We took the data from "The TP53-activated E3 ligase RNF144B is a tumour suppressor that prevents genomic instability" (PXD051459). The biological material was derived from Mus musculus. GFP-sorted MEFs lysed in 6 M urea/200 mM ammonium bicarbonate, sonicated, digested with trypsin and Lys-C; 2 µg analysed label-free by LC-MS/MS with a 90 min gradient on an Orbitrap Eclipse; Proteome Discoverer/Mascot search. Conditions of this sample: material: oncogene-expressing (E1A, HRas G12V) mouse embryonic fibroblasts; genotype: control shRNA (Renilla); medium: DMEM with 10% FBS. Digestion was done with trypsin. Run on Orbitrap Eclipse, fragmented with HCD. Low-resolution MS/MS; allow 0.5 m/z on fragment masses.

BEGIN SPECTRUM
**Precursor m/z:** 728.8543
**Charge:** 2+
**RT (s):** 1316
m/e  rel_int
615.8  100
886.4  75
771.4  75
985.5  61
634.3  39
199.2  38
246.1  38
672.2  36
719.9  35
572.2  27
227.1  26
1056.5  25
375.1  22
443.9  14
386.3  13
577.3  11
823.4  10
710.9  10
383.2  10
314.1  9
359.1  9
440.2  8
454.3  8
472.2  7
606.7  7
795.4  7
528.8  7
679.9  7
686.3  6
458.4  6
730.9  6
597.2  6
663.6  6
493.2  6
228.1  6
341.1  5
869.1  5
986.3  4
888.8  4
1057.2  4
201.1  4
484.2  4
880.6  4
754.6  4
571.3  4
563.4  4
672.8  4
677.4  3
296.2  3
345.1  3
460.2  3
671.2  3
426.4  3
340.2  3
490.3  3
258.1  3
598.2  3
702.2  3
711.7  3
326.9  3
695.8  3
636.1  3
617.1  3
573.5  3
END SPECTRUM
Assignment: LLSSAVDHGSDEAR, probability 0.99
Elemental formula: C59H97N19O24; Matched intensity: 80%; Protein: T-complex protein 1 subunit beta (Cct2, P80314); Protein positions: 141-154; Measured neutral mass: 1455.694 Da; Order not shown by the fragments: A13-R14
Marked peaks: y12++ 615.8 | y8 886.4 | y7 771.4 | y9 985.5 | y6 634.3 | a2 199.2 | y2 246.1 | y13++ 672.2 | precursor-H2O++ 719.9 | y11++ 572.2 | b2 227.1 | y10 1056.5 | y3 375.1 | y8++ 443.9 | y7++ 386.3 | y5 577.3 | b8 823.4 | b4-H2O 383.2 | b3 314.1 | b5-H2O 454.3 | y10++ 528.8 | b7 686.3 | y9 isotope 986.3 | b9 880.6 | b6 571.3 | b3-H2O 296.2 | y4 490.3